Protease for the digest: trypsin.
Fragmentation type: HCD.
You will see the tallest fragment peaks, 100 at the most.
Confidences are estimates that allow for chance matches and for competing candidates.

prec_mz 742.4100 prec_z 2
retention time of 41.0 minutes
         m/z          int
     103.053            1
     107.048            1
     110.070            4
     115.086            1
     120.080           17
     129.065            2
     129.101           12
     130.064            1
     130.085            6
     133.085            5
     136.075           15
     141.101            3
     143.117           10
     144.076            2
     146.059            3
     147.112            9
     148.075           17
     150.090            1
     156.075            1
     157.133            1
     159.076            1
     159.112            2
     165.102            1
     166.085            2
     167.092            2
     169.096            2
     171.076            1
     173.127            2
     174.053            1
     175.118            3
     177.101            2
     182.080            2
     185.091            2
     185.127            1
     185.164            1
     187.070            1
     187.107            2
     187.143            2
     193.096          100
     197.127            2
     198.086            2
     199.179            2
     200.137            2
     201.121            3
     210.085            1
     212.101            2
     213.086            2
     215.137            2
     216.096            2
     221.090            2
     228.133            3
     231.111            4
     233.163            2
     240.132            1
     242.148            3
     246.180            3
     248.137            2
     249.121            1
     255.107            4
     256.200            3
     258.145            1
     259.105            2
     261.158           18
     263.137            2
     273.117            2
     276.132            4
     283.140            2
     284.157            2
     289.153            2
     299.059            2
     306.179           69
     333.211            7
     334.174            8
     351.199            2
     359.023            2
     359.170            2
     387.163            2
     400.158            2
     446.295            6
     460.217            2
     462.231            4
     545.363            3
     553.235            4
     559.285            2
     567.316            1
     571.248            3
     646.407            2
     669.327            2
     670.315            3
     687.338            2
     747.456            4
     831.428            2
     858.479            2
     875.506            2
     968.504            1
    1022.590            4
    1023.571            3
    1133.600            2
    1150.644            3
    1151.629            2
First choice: (cam)-YIQFQTTVISVK
Est. probability: 0.75
Lower-ranked matches: (cam)-YIQFQTTVLSVK, 0.10
The I/L forms fit the peaks equally well.
Assignments under the best match: F immonium at 120.080; y(1)-H2O at 129.101; y(1)-NH3 at 130.085; Y immonium at 136.075; y(1) at 147.112; int. SV-CO at 159.112; int. SV-H2O at 169.096; int. TV-CO at 173.127; int. SV at 187.107; a(1) at 193.096; int. TV at 201.121; b(1) at 221.090; int. IQ at 242.148; y(2) at 246.180; int. QF-CO at 248.137; int. QF at 276.132; a(2) at 306.179; y(3) at 333.211; b(2) at 334.174; y(4) at 446.295; b(3) at 462.231; y(5) at 545.363; y(10)-NH3++ at 567.316; y(6) at 646.407; y(7) at 747.456; y(8)-NH3 at 858.479; y(8) at 875.506; y(9) at 1022.590; b(9)-H2O at 1133.600; y(10) at 1150.644